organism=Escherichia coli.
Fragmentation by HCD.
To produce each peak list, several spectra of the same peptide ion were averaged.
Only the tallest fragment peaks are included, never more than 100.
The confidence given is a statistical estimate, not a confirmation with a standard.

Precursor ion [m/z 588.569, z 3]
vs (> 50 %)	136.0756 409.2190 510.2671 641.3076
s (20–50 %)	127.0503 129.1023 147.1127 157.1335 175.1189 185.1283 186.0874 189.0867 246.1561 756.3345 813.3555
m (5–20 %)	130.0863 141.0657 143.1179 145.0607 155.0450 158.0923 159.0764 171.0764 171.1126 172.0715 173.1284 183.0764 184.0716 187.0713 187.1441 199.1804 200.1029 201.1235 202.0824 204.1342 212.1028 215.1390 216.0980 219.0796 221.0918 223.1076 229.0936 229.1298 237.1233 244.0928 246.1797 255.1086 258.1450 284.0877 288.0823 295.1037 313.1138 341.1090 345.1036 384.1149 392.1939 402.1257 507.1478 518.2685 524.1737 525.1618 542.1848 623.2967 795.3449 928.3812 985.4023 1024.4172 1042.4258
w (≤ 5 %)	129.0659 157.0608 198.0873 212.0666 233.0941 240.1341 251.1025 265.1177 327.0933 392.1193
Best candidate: GNGENSYGGN(deam)GDMTYAR
Confidence in the match: 0.99
Elemental formula: C70H102N22O30S
Matched intensity: 58%
Backbone bonds with an ion: 12 of 16
Protein match: Outer membrane porin F (ompF, P02931)
Location: 48-64
Fragment matches: y(4) = 510.2671, immonium Y = 136.0756, y(3) = 409.2190, y(5) = 641.3076, y(1) = 175.1189, y(2) = 246.1561, y(6) = 756.3345, y(7) = 813.3555, y(10) = 1042.4258, int. GE = 187.0713, b(2) = 172.0715, int. SY-CO = 223.1076, int. N(deam)GD = 288.0823, int. GE-CO = 159.0764, y(1)-NH3 = 158.0923, int. EN = 244.0928, int. NS = 202.0824, y(8) = 928.3812, b(2)-NH3 = 155.0450, y(9) = 985.4023, y(2)-NH3 = 229.1298, b(6)-NH3 = 542.1848, y(10)-H2O = 1024.4172, int. EN-CO = 216.0980, int. GN(deam)GD = 345.1036, b(3) = 229.0936, y(5)-H2O = 623.2967, b(4)-NH3 = 341.1090, int. TY-CO = 237.1233, int. YG = 221.0918, int. NS-H2O = 184.0716, y(3)-NH3 = 392.1939, y(7)-H2O = 795.3449, int. TY = 265.1177, int. MT = 233.0941, b(3)-NH3 = 212.0666, int. SY = 251.1025